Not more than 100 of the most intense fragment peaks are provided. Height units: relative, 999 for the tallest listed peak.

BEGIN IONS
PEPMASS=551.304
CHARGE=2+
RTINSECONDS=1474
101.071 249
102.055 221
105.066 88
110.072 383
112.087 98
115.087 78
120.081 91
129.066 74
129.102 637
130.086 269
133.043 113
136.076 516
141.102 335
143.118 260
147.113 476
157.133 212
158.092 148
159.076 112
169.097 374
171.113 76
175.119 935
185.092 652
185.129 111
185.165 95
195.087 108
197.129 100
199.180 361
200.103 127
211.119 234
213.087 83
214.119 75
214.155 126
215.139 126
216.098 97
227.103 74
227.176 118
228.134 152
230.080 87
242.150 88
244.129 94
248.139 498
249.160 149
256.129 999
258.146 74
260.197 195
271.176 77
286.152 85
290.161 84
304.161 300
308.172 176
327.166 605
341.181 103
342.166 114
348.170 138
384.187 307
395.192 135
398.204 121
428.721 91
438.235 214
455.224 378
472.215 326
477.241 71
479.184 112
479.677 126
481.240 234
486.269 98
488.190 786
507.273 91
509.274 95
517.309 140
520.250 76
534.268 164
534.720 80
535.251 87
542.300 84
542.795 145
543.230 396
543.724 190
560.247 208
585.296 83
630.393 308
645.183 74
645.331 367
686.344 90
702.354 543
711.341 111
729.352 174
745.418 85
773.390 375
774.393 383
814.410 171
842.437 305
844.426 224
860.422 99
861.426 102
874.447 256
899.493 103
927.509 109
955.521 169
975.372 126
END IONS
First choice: AREDITQLR (0.99)
Modifications: none
Chemical formula: C45H80N16O16
Share of listed intensity explained: 16%
Protein match: Caspase-8 (Casp8, O89110)
Location: 249-257
Species: Mus musculus
Stretches of unproven order: A1-E3
Assigned peaks: 101.071 immonium Q, 102.055 immonium E, 112.087 immonium R-NH3, 158.092 y_1-NH3+, 175.119 y_1+, 211.119 b_2-NH3+, 271.176 y_2-NH3+, 472.215 b_4+, 507.273 y_8-NH3++, 517.309 y_4+, 542.300 parent-H2O++, 542.795 parent-NH3++, 585.296 b_5+, 630.393 y_5+, 686.344 b_6+, 745.418 y_6+, 814.410 b_7+

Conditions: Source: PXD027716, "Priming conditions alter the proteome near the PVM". This sample is of Mus musculus origin. Recorded for this sample: strain: T. gondii ME49 expressing GFP and luciferase; material: bone marrow-derived dendritic cells; treatment: Toxoplasma gondii infection; time: 2 h post-infection. The protease here was trypsin. The instrument in this experiment was Q Exactive HF; ions were fragmented by HCD.